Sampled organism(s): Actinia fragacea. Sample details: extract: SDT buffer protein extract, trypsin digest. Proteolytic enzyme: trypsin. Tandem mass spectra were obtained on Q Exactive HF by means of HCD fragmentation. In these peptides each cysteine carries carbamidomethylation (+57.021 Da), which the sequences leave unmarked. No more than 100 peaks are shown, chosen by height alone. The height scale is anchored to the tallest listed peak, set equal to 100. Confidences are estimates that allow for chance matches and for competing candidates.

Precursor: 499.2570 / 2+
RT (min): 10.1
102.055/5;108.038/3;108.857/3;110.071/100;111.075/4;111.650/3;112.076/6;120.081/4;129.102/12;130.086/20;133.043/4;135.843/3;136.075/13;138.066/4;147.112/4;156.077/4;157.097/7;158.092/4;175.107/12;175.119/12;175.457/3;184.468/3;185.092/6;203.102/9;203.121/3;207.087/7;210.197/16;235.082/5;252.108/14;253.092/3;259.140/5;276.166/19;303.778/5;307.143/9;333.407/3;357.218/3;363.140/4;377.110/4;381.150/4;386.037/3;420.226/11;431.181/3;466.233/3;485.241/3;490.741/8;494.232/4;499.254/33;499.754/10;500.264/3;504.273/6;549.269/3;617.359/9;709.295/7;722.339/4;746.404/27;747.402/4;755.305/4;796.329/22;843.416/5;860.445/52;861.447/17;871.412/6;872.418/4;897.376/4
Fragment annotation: y1+ +R = 175.119 | y2+ +T = 276.166 | y4+ +VE = 504.273 | y5+ +L = 617.359 | y6+ +E = 746.404 | y7+ +N = 860.445 | b2+ +HN = 252.108 | b3+ +E = 381.150 | b4+ +L = 494.232 | b6+ +VE = 722.339 | y1-NH3+ = 158.092 | y2-NH3+ = 259.140 | y7-NH3+ = 843.416 | b2-NH3+ = 235.082 | b3-H2O+ = 363.140 | precursor-NH3++ = 490.741 | precursor++ = 499.254 | E immonium = 102.055 | H immonium = 110.071 | H immonium iso1 = 111.075 | precursor++ iso1 = 499.754 | y6+ iso1 = 747.402 | y7+ iso1 = 861.447
Rank 1: HNELVETR (0.99)
Calculated mass: 996.4989 Da
Intensity explained: 58%
Bonds covered: 6 of 7
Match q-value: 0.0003
Precursor neutral mass: 996.499 Da
Stretches of unproven order: V5-E6